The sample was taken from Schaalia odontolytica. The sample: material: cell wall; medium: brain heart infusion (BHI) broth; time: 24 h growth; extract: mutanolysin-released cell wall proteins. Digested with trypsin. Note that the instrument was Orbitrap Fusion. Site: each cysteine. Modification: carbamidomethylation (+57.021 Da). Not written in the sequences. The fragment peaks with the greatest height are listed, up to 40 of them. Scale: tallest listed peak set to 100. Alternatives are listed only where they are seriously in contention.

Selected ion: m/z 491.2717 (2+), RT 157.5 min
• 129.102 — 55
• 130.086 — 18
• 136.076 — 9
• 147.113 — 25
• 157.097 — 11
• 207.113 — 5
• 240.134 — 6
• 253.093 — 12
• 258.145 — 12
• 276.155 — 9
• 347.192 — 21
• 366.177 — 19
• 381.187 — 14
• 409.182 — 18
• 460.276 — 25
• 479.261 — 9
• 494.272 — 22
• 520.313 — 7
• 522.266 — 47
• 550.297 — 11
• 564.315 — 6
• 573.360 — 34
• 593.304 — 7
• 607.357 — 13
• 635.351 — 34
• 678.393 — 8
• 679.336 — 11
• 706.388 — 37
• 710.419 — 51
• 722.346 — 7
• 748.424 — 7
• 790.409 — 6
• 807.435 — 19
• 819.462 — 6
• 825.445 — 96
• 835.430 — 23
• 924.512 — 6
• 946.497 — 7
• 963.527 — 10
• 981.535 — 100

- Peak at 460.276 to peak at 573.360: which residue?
  Peak-to-peak difference 113.084; matches leucine or isoleucine (L/I), residue mass 113.084.

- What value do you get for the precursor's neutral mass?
  980.529 Da; that is (m/z − 1.00728) times 2.

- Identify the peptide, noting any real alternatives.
  * GVDHLIAEK [0.99]

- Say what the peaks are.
  147.113 y1; 276.155 y2; 347.192 y3; 460.276 y4; 573.360 y5; 710.419 y6; 825.445 y7; 924.512 y8; 157.097 b2; 409.182 b4; 522.266 b5; 635.351 b6; 706.388 b7; 835.430 b8; 130.086 y1-NH3; 258.145 y2-H2O; 807.435 y7-H2O; 129.102 a2; 381.187 a4; 494.272 a5; 607.357 a6; 678.393 a7; 981.535 precursor; 253.093 DH internal; 366.177 DHL internal; 479.261 DHLI internal

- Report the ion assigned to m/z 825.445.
  mz=825.445; ion=y7; description=the last 7 residues (DHLIAEK), charge 1+

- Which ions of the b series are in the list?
  b2, b4, b5, b6, b7 and b8.

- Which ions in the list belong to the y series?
  y1, y2, y3, y4, y5, y6, y7 and y8.

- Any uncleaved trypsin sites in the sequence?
  No.